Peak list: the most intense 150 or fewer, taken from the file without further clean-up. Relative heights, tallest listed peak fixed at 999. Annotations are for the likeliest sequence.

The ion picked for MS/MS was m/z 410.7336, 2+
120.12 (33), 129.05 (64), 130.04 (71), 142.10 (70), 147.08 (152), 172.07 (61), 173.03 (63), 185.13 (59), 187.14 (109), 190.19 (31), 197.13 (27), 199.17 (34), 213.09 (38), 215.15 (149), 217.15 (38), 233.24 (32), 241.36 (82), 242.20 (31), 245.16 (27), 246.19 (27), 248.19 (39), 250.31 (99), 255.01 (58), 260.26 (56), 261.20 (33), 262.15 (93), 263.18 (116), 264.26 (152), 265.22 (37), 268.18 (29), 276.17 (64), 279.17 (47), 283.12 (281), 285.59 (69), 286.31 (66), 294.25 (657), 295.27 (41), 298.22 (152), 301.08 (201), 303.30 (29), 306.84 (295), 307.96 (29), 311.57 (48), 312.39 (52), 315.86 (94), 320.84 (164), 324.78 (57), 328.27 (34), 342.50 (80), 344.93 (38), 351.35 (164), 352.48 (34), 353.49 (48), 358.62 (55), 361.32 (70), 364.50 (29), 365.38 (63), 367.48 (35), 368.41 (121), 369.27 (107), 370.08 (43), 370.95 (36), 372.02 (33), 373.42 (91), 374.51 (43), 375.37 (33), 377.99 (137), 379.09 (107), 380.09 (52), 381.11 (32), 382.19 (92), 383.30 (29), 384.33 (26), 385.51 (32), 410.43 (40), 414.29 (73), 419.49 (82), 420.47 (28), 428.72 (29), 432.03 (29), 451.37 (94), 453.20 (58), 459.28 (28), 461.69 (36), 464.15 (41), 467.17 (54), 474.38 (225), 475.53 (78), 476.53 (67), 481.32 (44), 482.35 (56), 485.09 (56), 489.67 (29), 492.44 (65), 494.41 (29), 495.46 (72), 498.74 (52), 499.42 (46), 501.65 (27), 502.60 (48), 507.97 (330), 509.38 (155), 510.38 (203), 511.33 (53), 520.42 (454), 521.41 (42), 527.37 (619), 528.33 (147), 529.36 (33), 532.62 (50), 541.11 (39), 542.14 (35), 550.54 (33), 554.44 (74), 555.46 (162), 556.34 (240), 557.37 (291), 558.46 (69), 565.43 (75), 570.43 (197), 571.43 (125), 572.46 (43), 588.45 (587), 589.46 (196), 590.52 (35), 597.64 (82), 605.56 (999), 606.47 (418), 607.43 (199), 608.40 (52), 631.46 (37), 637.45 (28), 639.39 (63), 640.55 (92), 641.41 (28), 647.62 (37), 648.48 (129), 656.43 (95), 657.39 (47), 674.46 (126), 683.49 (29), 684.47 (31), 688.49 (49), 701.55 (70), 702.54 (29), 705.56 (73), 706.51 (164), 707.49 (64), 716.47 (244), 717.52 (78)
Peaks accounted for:
y1: 147.08
y2: 294.25
y4: 520.42
y5: 648.48
b3: 301.08
b4: 414.29
b5: 527.37
b6: 674.46
b3-18: 283.12
b5-18: 509.38
b5-17: 510.38
b6-18: 656.43
F immonium: 120.12
b5-17+i: 511.33
y4+i: 521.41
b5+i: 528.33
Best candidate: DGQILFK
Confidence: 98%
Mods: none | Molecular formula: C38H61N9O11 | Calculated mass: 819.4491 Da | Precursor mass error: +4.4 ppm | Matched intensity: 23% | Backbone bonds with an ion: 5 of 6 | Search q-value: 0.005 | Protein: Thioredoxin domain-containing protein (mhp009, Q602E1) | Protein positions: 647-653 | Protein's organism: Mesomycoplasma hyopneumoniae | Order not fixed by the main ion series: D1-G2

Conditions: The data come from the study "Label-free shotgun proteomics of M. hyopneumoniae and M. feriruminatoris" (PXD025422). Species in the dataset: Mesomycoplasma hyopneumoniae 232 and Mycoplasma feriruminatoris. Experimental condition: strain: 232; material: cells; medium: Hayflick medium without glucose with 0.5% sodium pyruvate; time: 48 h growth. The protease here was trypsin. Spectra were acquired by CID fragmentation; the instrument was LTQ Orbitrap Velos. The fragment scans are low resolution (about ±0.5 m/z).